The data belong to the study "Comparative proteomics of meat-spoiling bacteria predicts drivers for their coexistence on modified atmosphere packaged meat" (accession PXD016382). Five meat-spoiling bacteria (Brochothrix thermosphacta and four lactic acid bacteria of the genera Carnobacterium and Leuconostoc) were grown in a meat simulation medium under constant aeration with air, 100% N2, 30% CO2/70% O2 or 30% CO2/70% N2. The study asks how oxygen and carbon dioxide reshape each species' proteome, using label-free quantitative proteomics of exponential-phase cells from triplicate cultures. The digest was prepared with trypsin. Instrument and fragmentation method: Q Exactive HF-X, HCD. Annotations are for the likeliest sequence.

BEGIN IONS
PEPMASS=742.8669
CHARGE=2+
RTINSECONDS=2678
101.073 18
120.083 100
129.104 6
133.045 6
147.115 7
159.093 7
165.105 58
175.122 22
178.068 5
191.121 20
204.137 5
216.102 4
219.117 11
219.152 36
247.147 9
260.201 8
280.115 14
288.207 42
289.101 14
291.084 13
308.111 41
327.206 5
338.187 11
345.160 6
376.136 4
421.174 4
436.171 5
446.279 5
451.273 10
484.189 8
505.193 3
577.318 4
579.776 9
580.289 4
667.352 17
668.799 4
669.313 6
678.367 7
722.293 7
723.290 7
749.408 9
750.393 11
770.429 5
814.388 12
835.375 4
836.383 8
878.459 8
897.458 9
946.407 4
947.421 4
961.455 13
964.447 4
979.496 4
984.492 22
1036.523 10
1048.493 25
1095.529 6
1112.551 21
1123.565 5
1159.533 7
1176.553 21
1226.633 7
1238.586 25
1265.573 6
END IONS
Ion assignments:
175.122	y1 +R
288.207	y2 +L
446.279	y4 +SA
577.318	y5 +M
678.367	y6 +T
749.408	y7 +A
878.459	y8 +E
979.496	y9 +T
1036.523	y10 +G
1123.565	y11 +S
1238.586	y12 +N[Deamidated]
247.147	b2 +FV
219.152	a2
120.083	imm(F)
Top hit: FVN[Deamidated]SGTEATMSALR
Posterior probability: 99%
Modifications: deamidation on N3 | Chemical formula: C62H101N17O23S | Calculated mass: 1483.6977 Da | Backbone bonds with an ion: 11 of 13 | Observed mass: 1483.719 Da | Residues the ladder does not order: F1-V2, S11-A12